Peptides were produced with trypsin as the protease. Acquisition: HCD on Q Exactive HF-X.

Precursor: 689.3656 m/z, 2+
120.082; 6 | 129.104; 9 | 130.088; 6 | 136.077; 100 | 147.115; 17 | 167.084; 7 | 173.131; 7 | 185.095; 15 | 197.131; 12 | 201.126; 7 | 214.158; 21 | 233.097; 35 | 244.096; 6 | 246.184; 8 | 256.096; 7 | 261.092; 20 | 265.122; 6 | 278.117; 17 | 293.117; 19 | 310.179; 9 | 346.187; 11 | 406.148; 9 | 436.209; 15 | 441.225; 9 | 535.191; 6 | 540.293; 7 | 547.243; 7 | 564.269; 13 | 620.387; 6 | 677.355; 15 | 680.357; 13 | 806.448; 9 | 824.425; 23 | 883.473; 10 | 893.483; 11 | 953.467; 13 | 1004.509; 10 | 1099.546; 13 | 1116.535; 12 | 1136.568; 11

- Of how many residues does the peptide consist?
  12 amino acid residues.

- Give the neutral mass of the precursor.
  Applying (m/z − 1.00728) × 2 yields 1376.717 Da.

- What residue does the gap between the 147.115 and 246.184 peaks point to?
  Subtraction gives 99.069, which matches the residue mass of valine (V) (99.068).

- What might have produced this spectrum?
  1. QIDQSADFNIVK: 99%

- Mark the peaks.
  - y1, 147.12
- y2, 246.18
- y5, 620.39
- y7, 806.45
- y8, 893.48
- y10, 1136.57
- y1-18, 129.10
- y1-17, 130.09
- y9-17, 1004.51
- a2, 214.16
- parent-18^2, 680.36
- imm. F, 120.08
Looks chimeric with: EMYEFIQSSDK/2 at m/z 688.81, with b2 261.09, y4 436.21, y5 564.27, y6 677.36, y7 824.43, y8 953.47, y9 1116.54